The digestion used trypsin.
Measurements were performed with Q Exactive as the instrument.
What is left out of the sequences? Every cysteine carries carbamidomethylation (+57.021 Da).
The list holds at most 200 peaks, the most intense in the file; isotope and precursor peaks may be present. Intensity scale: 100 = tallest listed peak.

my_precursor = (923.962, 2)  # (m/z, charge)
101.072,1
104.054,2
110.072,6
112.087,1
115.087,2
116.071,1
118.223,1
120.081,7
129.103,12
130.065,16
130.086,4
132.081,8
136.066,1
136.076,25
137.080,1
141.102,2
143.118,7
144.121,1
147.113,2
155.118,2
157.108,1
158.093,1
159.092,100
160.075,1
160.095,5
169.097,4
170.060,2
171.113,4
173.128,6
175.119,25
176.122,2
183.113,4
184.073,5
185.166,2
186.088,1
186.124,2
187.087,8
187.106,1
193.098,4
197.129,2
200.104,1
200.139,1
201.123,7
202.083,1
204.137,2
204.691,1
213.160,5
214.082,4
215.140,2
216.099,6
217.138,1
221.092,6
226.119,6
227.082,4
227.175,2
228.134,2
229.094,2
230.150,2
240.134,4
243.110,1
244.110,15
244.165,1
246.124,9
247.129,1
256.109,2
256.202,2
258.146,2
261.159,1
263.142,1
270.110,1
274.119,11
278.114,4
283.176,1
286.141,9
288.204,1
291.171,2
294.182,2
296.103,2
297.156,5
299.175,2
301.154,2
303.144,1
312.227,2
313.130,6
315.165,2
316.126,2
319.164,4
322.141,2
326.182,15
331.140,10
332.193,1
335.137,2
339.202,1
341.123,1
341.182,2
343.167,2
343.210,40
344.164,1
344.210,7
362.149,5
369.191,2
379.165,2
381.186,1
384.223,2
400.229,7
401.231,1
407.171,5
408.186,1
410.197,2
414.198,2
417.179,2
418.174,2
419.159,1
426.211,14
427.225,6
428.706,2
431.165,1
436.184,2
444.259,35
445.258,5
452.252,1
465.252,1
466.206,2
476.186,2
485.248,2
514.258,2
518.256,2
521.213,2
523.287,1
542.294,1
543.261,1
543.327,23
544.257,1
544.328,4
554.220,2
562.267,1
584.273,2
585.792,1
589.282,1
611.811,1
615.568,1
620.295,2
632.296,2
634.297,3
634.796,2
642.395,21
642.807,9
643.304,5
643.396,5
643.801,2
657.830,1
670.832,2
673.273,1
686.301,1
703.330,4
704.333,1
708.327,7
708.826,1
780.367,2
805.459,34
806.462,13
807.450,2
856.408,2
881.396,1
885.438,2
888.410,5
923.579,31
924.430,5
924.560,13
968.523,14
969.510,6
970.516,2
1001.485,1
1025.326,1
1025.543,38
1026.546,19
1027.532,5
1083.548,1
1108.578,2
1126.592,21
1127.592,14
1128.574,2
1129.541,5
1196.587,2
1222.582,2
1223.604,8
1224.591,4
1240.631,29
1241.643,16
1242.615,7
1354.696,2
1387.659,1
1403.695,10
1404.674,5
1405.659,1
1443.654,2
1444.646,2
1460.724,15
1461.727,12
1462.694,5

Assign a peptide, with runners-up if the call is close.
LSWGYNTGYYVVTPAR
Certainty: high, 99%
Other candidates: none close

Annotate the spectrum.
175.12 y1; 343.21 y3; 444.26 y4; 543.33 y5; 642.40 y6; 805.46 y7; 968.52 y8; 1025.54 y9; 1126.59 y10; 1240.63 y11; 1403.70 y12; 1460.72 y13; 201.12 b2; 157.11 y1-H2O; 158.09 y1-NH3; 326.18 y3-NH3; 1108.58 y10-H2O; 1223.60 y11-NH3; 611.81 y11-H2O(2+); 183.11 b2-H2O; 369.19 b3-H2O; 426.21 b4-H2O; 589.28 b5-H2O; 173.13 a2; 141.10 int PA-CO; 169.10 int PA; 193.10 int GY-CO; 216.10 int NT; 221.09 int GY; 244.11 int WG; 246.12 int SW-CO; 256.11 int SW-H2O; 263.14 int YV; 274.12 int SW; 278.11 int YN; 313.13 int SWG-H2O; 322.14 int TGY; 331.14 int SWG; 335.14 int GYN; 379.17 int YNT; 407.17 int WGY; 436.18 int GYNT; 521.21 int WGYN; 112.09 immonium R-NH3; 136.08 immonium Y; 159.09 immonium W; 137.08 immonium Y 13C; 160.10 immonium W 13C; 176.12 y1 13C; 247.13 int SW-CO 13C; 344.21 y3 13C; 445.26 y4 13C; 544.33 y5 13C; 643.40 y6 13C; 806.46 y7 13C; 1026.55 y9 13C; 1127.59 y10 13C; 1241.64 y11 13C; 1461.73 y13 13C

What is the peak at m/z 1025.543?
m/z 1025.543 is due to y9, that is, the last 9 residues (GYYVVTPAR), charge 1+.

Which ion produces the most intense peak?
That's immonium W at m/z 159.092, in other words the immonium ion of tryptophan.

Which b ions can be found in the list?
b2.

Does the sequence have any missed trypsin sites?
Zero.